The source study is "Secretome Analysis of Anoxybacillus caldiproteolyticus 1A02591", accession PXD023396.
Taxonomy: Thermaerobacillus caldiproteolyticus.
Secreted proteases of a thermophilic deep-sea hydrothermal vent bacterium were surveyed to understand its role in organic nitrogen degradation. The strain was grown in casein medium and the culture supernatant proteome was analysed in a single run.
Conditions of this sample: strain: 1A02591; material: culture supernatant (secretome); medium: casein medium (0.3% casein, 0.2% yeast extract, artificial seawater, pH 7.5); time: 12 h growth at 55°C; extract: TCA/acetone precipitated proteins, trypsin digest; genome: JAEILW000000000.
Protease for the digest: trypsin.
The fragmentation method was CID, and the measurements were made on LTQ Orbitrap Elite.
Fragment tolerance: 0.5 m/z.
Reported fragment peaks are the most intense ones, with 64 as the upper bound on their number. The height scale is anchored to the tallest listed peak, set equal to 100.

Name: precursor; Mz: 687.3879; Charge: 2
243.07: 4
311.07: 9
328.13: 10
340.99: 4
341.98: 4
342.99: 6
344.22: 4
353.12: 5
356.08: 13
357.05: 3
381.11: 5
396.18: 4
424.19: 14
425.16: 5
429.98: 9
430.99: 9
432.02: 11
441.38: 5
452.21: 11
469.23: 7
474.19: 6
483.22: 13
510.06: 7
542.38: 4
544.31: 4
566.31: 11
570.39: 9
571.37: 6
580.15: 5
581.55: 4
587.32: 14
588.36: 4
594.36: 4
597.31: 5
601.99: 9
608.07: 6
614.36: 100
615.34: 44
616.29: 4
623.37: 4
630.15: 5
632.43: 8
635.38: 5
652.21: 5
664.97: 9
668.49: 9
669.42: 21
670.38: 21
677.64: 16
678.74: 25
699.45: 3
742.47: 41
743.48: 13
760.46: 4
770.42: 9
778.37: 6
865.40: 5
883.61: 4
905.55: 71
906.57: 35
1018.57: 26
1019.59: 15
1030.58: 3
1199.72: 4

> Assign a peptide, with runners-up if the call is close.
1. AGNLLYKPGWVR	very strong

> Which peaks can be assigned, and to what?
614.36,y5
905.55,y7
615.34,y5+i
742.47,y6
906.57,y7+i
1018.57,y8
1019.59,y8+i
356.08,b4
743.48,y6+i
566.31,y9²⁺
452.21,b5-NH3
328.13,a4
632.43,b6
469.23,b5
441.38,a5
597.31,y5-NH3
243.07,b3
1199.72,b11
623.37,y10²⁺
760.46,b7
357.05,b4+i

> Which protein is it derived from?
Selenocysteine lyase/cysteine desulfurase (HNR31_002606, A0A7V9Z850), residues 431 to 442.